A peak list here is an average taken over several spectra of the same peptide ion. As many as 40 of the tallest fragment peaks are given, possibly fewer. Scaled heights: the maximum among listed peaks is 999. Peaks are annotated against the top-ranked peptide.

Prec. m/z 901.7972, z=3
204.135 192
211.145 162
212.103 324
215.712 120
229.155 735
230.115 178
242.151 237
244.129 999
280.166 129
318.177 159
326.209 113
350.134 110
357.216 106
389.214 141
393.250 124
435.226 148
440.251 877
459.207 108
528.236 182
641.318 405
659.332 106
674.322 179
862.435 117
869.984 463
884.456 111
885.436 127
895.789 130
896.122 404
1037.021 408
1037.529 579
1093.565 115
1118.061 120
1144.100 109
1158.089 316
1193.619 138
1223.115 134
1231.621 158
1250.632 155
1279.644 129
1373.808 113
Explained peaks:
204.135: y2+
242.151: b2+
318.177: y3+
350.134: int(SFD)
389.214: y4+
895.789: precursor-H2O+++
896.122: precursor-NH3+++
1037.021: b18++
1037.529: b18++ iso1
1093.565: b19++
1158.089: b20++
1193.619: b21++
1223.115: y22-NH3++
1231.621: y22++
1250.632: b22++
Possible sequences: {"LQMELVPERLRGETASFDIEANGK": 0.90}
Modifications: none
Elemental formula: C116H191N33O39S
Calculated monoisotopic mass: 2702.3698 Da
Share of listed intensity explained: 35%
Backbone bonds with an ion: 6 of 23
Stretches of unproven order: L1-Q2, M3-D18, G23-K24

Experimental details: This sample is of Escherichia coli origin. Fragmentation method: HCD.